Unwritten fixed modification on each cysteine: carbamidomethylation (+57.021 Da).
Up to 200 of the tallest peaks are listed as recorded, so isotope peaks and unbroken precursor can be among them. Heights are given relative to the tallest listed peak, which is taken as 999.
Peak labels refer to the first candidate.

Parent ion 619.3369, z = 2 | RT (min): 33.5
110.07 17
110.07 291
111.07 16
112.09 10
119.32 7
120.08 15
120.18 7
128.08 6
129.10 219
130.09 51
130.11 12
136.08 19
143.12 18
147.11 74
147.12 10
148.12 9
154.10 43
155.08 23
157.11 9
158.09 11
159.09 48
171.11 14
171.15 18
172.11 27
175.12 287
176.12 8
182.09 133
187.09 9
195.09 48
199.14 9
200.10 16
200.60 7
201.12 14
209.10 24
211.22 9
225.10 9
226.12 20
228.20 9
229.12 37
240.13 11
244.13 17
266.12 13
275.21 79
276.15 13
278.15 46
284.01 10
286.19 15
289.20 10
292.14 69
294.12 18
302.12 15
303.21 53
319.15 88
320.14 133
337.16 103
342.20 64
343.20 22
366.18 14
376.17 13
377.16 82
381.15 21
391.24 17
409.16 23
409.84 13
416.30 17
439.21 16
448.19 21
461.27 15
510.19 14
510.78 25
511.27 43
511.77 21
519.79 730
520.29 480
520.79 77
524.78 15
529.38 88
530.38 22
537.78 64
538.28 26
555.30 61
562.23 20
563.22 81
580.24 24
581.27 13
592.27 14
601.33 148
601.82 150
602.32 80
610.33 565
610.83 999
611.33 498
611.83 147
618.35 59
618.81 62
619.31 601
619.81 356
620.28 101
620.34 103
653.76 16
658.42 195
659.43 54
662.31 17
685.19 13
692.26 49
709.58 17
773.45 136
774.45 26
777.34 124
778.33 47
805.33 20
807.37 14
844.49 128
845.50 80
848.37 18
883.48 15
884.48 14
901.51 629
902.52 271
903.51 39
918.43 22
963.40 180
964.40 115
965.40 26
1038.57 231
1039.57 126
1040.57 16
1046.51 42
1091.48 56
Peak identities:
y1: 175.12
y2: 303.21
y3: 416.30
y4: 529.38
y5: 658.42
y6: 773.45
y7: 844.49
y8: 901.51
y9: 1038.57
y9++: 519.79
y10++: 555.30
b2: 200.10
b3: 337.16
b6: 580.24
y1-H2O: 157.11
y1-NH3: 158.09
y2-NH3: 286.19
y9-H2O++: 510.78
y9-NH3++: 511.27
b2-H2O: 182.09
b3-H2O: 319.15
b3-NH3: 320.14
b4-H2O: 376.17
b4-NH3: 377.16
b5-NH3: 448.19
b6-H2O: 562.23
b6-NH3: 563.22
b7-NH3: 692.26
b9-NH3: 918.43
a2: 172.11
p-H2O++: 610.33
p-NH3++: 610.83
internal HG: 195.09
internal AH: 209.10
internal AHG: 266.12
internal HGAD: 381.15
Imm-H: 110.07
Imm-R-NH3: 112.09
Imm-H isotope: 111.07
y1 isotope: 176.12
y9-NH3++ isotope: 511.77
y9++ isotope: 520.29
y9++ 2nd isotope: 520.79
y4 isotope: 530.38
p-NH3++ isotope: 611.33
p-NH3++ 2nd isotope: 611.83
y5 isotope: 659.43
y7 isotope: 845.50
y8 isotope: 902.52
y9 isotope: 1039.57
y9 2nd isotope: 1040.57
Best match: QAHGADELLKR
Confidence in the match: confident, 99%
Theoretical neutral mass: 1236.6575 Da; Share of listed intensity explained: 66%; Bonds covered: 10 of 10; From protein: Actin-related protein 2/3 complex subunit 2 (ARPC2, O15144); Species: Homo sapiens; Stretches of unproven order: none

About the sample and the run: Sampled organism(s): Homo sapiens. Spectra were acquired by HCD fragmentation.